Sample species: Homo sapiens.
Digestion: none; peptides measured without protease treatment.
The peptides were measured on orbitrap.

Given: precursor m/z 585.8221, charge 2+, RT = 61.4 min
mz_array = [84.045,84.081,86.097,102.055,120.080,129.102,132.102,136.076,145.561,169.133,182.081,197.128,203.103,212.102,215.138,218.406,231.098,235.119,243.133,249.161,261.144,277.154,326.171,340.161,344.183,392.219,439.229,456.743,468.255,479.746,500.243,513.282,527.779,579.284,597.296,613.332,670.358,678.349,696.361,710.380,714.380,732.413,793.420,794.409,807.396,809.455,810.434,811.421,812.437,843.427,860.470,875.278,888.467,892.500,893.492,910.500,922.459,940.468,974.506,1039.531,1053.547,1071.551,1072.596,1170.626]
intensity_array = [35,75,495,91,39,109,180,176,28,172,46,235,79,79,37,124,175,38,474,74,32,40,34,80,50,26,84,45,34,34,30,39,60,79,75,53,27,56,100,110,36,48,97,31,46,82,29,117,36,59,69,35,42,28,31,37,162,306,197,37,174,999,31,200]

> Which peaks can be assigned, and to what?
[(132.10, "y1"), (261.14, "y2"), (732.41, "y6"), (860.47, "y7"), (974.51, "y8"), (1071.55, "y9"), (197.13, "b2"), (439.23, "b4"), (696.36, "b6"), (809.46, "b7"), (910.50, "b8"), (1039.53, "b9"), (243.13, "y2-H2O"), (344.18, "y3-H2O"), (1053.55, "y9-H2O"), (527.78, "y9-NH3++"), (678.35, "b6-H2O"), (892.50, "b8-H2O"), (169.13, "a2"), (1170.63, "precursor"), (203.10, "internal-TE-CO"), (212.10, "internal-PN"), (215.14, "internal-LT"), (231.10, "internal-TE"), (340.16, "internal-PNQ"), (468.26, "internal-PNQK"), (500.24, "internal-NQKE"), (597.30, "internal-PNQKE"), (710.38, "internal-PNQKEL"), (84.05, "imm E-H2O"), (84.08, "imm K-NH3"), (86.10, "imm L/I"), (102.06, "imm E")]

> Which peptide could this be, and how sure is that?
1. VPNQKELTEL | secure

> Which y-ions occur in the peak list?
y1, y2, y6, y7, y8 and y9.

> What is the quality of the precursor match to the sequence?
The calculated value is m/z 585.8219, and the resulting error is +0.4 ppm.

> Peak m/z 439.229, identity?
The signal at m/z 439.229 is annotated b4: the first 4 residues (VPNQ), charge 1+.

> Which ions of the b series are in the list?
b2, b4, b6, b7, b8 and b9.